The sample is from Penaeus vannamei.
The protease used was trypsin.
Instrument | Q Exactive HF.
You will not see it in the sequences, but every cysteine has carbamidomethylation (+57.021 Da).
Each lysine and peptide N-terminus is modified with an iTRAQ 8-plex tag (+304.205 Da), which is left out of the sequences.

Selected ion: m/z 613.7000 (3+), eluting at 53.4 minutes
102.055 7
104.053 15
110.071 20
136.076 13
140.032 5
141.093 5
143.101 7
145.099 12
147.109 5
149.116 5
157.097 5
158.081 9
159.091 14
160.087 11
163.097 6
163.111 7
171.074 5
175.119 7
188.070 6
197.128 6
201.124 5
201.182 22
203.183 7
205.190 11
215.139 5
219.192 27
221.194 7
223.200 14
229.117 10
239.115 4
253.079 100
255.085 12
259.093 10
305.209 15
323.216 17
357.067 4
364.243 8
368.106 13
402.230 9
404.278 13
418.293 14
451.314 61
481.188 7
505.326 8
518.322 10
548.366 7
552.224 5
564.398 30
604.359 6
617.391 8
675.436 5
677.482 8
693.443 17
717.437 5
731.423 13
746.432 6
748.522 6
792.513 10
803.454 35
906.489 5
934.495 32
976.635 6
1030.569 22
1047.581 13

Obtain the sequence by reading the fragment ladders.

The precursor ion (m/z 613.7000, charge 3+) has a neutral mass of 1838.078 Da.

y series, read from the C-terminus, starting from water plus a proton (19.018):
y1 451.314: +432.296 = K(+304.21)
y2 564.398: +113.084 = L/I
y3 693.443: +129.045 = E
y4 792.513: +99.070 = V
Delta (MH+ - last y): 1046.57 = an unread stretch

b series from the N-terminal end, starting value H+ (1.007):
b1 404.278: +403.271 = V with the terminal +304.21
b2 518.322: +114.044 = N
b3 617.391: +99.069 = V
b4 746.432: +129.041 = E
b5 803.454: +57.022 = G
b6 934.495: +131.041 = M
b7 1047.581: +113.086 = L/I

Match: VNVEGMLVELK, calculated mass 1838.080 Da. Telling L from I takes more than these masses.

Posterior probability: 0.99
Peak annotations: immonium E at 102.06, immonium M at 104.05, b1 at 404.28, y1 at 451.31, b2 at 518.32, y2 at 564.40, b3 at 617.39, y3-H2O at 675.44, y3 at 693.44, b4 at 746.43, y4 at 792.51, b5 at 803.45, b6 at 934.50, b7 at 1047.58